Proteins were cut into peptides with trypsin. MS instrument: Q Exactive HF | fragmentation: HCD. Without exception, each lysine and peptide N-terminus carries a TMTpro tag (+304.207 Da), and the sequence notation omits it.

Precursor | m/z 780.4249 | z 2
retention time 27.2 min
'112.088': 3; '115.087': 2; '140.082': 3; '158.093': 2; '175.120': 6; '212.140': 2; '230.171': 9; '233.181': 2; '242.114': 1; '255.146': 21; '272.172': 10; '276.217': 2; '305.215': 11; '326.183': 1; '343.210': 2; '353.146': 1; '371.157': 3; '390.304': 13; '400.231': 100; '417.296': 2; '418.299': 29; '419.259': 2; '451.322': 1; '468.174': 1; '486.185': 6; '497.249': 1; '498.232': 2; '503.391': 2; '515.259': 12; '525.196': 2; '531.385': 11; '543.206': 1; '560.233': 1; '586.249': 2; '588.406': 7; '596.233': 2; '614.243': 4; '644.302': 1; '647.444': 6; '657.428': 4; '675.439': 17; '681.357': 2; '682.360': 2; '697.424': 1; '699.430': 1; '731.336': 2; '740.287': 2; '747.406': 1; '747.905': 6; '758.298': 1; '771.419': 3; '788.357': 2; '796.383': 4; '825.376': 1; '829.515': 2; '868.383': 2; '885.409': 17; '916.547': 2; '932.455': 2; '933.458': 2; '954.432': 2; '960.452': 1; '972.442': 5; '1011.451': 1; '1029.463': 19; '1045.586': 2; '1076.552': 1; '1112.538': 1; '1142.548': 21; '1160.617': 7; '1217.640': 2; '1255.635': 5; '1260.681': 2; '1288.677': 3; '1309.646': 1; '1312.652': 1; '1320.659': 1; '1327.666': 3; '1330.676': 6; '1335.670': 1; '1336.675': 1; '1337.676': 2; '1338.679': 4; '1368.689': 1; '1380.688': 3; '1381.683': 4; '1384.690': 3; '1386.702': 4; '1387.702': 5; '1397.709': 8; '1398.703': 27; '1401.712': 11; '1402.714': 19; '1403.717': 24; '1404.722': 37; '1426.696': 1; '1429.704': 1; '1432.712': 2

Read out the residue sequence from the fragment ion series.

The precursor ion (m/z 780.4249, charge 2+) has a neutral mass of 1558.835 Da.

Reading from the C-terminal end, the y series starts at water plus a proton (19.018):
y1 175.120: +156.102 = R
y2 272.172: +97.052 = P
y3 343.210: +71.038 = A
y4 400.231: +57.021 = G
y5 515.259: +115.028 = D
y6 644.302: +129.043 = E
y7 731.336: +87.034 = S
y8 788.357: +57.021 = G
y9 885.409: +97.052 = P
y10 972.442: +87.033 = S
y11 1029.463: +57.021 = G
y12 1142.548: +113.085 = L/I
From the last y ion up to MH+: 417.29 = L/I with the terminal +304.21

b ions read from the N-terminal end; the starting point is a proton (1.007):
b1 418.299: +417.292 = L/I with the terminal +304.21
b2 531.385: +113.086 = L/I
b3 588.406: +57.021 = G
b4 675.439: +87.033 = S
b6 829.515: +154.076 = perhaps G + P (order unknown)
b7 916.547: +87.032 = S
b8 1045.586: +129.039 = E
b9 1160.617: +115.031 = D
b10 1217.640: +57.023 = G
b11 1288.677: +71.037 = A
End of the b ladder to MH+ - H2O: 253.15 = perhaps P + R (order unknown)

LLGSPGSEDGAPR matches; calculated mass 1558.828 Da. Telling L from I takes more than these masses.

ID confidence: 0.99
What each peak is: 400.231 y4+ | 418.299 b1+ | 255.146 y2-NH3+ | 1142.548 y12+ | 1029.463 y11+ | 885.409 y9+ | 675.439 b4+ | 390.304 a1+ | 515.259 y5+ | 531.385 b2+ | 305.215 intact tag | 272.172 y2+ | 1160.617 b9+ | 588.406 b3+ | 486.185 int PGSED | 175.120 y1+ | 647.444 a4+ | 972.442 y10+ | 657.428 b4-H2O+ | 1288.677 b11+ | 112.088 R-NH3 immonium | 771.419 p-H2O++ | 371.157 int PGSE | 868.383 y9-NH3+ | 788.357 y8+ | 731.336 y7+ | 1217.640 b10+ | 343.210 y3+ | 158.093 y1-NH3+ | 498.232 y5-NH3+ | 954.432 y10-H2O+ | 1045.586 b8+ | 1260.681 a11+ | 503.391 a2+ | 916.547 b7+ | 829.515 b6+ | 644.302 y6+ | 543.206 int PGSEDG | 326.183 y3-NH3+ | 497.249 y5-H2O+ | 242.114 int GSP | 1011.451 y11-H2O+